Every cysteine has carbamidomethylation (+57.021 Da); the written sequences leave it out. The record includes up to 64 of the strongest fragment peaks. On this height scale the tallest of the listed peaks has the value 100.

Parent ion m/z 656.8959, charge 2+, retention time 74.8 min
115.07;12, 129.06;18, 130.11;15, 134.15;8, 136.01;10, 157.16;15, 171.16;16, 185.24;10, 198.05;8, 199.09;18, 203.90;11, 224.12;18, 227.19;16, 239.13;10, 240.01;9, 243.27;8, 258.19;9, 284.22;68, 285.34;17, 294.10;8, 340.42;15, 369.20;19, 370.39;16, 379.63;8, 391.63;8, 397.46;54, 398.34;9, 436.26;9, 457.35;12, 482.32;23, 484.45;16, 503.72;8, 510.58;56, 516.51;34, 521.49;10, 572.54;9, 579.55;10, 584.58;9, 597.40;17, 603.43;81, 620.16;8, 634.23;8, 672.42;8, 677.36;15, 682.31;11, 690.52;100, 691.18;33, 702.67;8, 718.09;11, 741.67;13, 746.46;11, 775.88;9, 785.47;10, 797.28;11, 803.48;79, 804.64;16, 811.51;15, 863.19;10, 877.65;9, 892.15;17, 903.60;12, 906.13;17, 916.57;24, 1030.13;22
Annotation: [(516.51, "y6"), (603.43, "y7 +S"), (690.52, "y8 +S"), (803.48, "y9 +L"), (916.57, "y10 +I"), (171.16, "b2 +GL"), (284.22, "b3 +I"), (397.46, "b4 +L"), (510.58, "b5 +I"), (258.19, "y3-NH3"), (294.10, "y7-NH3++"), (672.42, "y8-H2O"), (398.34, "b4 iso1"), (804.64, "y9 iso1")]
Best match: GLILILSSPSGAGK, 0.99
Formula: C59H105N15O18 | Mass error: +0.8 ppm | Matched intensity: 47% | Backbone bonds with an ion: 7 of 13 | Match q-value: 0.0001 | Precursor neutral mass: 1311.777 Da | Residues whose order the peaks leave open: G1-L2, P9-K14

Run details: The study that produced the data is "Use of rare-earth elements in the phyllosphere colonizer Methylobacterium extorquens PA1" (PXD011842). Sample species: Methylorubrum extorquens PA1. The sample: strain: PA1; material: bacterial cells. The enzyme used for digestion was trypsin. The spectra come from Orbitrap Fusion, and fragmentation was by HCD. The fragment scans are low resolution (about ±0.5 m/z).